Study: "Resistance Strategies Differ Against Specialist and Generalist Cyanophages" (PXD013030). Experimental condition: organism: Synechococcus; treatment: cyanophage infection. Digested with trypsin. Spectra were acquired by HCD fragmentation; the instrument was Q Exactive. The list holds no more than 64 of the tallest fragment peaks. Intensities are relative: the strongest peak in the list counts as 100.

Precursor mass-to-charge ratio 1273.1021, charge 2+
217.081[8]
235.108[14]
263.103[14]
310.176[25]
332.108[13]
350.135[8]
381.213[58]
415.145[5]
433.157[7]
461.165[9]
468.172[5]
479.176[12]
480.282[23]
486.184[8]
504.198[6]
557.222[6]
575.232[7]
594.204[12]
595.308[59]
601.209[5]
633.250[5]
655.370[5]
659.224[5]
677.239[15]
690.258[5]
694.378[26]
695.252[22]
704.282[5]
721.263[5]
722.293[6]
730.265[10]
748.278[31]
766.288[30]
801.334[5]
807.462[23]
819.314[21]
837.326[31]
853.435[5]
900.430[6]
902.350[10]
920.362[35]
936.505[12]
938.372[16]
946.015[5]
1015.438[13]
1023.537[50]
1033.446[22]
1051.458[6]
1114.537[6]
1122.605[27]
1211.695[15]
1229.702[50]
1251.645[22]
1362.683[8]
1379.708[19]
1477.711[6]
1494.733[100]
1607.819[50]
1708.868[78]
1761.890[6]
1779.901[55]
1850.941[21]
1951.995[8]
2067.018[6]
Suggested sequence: DFSEDTAATIDQEVSELVDVAYK
Est. probability: 90%
Could also be: n/a
Modified residues: none
Monoisotopic mass: 2544.1755 Da
Bonds covered: 20 of 22
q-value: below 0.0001
Observed mass: 2544.190 Da
Stretches of unproven order: D1-F2, Y22-K23
Assignments: internal-SE = 217.081; a2 = 235.108; b2 = 263.103; y2 = 310.176; internal-SED = 332.108; b3 = 350.135; y3 = 381.213; internal-SEDT = 433.157; b4-H2O = 461.165; b4 = 479.176; y4 = 480.282; b5 = 594.204; y5 = 595.308; b6-H2O = 677.239; y6 = 694.378; b6 = 695.252; b7-H2O = 748.278; b7 = 766.288; y7 = 807.462; b8-H2O = 819.314; b8 = 837.326; b9-H2O = 920.362; y8 = 936.505; b9 = 938.372; y9 = 1023.537; b10-H2O = 1033.446; b10 = 1051.458; y10 = 1122.605; y11 = 1251.645; y12-NH3 = 1362.683; y12 = 1379.708; y13-NH3 = 1477.711; y13 = 1494.733; y14 = 1607.819; y15 = 1708.868; y16-H2O = 1761.890; y16 = 1779.901; y17 = 1850.941; y18 = 1951.995; y19 = 2067.018